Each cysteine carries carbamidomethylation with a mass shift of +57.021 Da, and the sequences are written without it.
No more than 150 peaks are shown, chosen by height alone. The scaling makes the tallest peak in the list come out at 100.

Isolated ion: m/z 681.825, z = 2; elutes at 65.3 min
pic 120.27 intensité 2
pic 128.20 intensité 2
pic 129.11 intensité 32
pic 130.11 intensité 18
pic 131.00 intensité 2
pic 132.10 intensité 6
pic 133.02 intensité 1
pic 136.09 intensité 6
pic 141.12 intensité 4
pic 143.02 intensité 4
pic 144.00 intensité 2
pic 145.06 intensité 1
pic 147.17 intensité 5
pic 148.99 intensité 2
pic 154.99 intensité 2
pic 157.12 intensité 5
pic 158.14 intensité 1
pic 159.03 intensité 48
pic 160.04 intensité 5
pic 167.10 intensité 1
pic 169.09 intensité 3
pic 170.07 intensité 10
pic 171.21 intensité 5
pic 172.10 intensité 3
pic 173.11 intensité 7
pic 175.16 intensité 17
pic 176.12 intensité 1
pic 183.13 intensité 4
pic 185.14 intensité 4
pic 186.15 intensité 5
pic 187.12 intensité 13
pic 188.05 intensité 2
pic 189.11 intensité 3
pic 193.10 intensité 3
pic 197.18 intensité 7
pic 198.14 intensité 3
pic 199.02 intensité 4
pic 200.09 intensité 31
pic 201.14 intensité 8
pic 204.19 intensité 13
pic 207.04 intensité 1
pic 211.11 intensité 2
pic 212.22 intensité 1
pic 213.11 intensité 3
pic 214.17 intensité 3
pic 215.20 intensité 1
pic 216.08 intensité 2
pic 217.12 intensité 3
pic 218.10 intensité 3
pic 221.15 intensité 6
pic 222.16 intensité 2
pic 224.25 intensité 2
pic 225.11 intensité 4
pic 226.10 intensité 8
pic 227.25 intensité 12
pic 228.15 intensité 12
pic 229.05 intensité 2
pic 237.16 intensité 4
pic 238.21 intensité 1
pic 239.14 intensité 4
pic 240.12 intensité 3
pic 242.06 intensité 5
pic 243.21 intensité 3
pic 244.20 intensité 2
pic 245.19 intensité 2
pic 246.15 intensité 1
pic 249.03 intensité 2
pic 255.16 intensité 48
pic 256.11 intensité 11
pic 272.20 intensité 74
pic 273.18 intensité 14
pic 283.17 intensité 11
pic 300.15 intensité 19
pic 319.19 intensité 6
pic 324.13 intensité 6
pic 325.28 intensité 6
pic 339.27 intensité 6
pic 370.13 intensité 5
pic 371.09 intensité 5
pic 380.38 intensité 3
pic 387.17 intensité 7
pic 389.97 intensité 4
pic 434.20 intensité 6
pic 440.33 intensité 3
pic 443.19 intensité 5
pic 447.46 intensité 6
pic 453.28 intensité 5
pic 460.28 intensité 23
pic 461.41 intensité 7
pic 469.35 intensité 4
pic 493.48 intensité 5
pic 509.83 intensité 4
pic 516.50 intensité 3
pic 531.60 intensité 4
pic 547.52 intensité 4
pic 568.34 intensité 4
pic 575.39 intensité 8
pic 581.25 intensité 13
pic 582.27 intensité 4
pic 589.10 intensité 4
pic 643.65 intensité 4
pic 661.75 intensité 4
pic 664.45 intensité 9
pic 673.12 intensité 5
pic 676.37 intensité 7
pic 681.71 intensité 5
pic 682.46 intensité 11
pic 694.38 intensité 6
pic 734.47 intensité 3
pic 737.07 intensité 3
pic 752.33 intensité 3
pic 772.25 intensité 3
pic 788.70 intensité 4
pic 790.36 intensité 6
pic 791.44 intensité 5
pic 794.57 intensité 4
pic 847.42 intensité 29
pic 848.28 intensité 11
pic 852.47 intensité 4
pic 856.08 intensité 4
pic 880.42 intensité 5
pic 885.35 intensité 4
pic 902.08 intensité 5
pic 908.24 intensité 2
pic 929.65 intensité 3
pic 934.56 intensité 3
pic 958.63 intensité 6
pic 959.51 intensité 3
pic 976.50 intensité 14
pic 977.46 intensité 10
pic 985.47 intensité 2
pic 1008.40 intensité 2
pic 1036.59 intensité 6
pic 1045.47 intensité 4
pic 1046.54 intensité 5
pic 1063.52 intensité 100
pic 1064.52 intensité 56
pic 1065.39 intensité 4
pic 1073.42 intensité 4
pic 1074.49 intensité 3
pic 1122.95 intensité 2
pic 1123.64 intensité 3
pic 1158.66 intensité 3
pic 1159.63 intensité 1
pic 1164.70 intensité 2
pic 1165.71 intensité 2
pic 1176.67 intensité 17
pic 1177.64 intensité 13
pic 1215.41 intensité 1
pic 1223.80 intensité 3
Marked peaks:
175.16 → y1 +R
460.28 → y3 +WV
575.39 → y4 +D
676.37 → y5 +T
790.36 → y6 +N
847.42 → y7 +G
976.50 → y8 +E
1063.52 → y9 +S
1176.67 → y10 +L
300.15 → b2 +WL
157.12 → y1-H2O
1045.47 → y9-H2O
1046.54 → y9-NH3
1158.66 → y10-H2O
283.17 → b2-NH3
272.20 → a2
461.41 → y3 13C
848.28 → y7 13C
977.46 → y8 13C
1064.52 → y9 13C
1177.64 → y10 13C
Rank 1: WLSEGNTDWVR (confident, 99%)
Modified residues: none
Monoisotopic mass: 1361.6364 Da
Backbone bonds with an ion: 9 of 10
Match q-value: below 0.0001
Source protein: HpcH/HpaI aldolase/citrate lyase family protein, putative (MSMEG_2667, A0QVR7)
Position in protein: 72-82
Organism: Mycolicibacterium smegmatis
Order not shown by the fragments: W9-V10

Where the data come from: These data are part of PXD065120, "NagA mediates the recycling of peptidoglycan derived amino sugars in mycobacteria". The material is from Mycolicibacterium smegmatis. The sample: material: whole cells; medium: Middlebrook 7H9; time: mid-exponential phase (OD600 0.8); genotype: wild type. Proteins were proteolysed with trypsin. Acquired on Orbitrap Fusion. Low-resolution MS/MS; allow 0.5 m/z on fragment masses.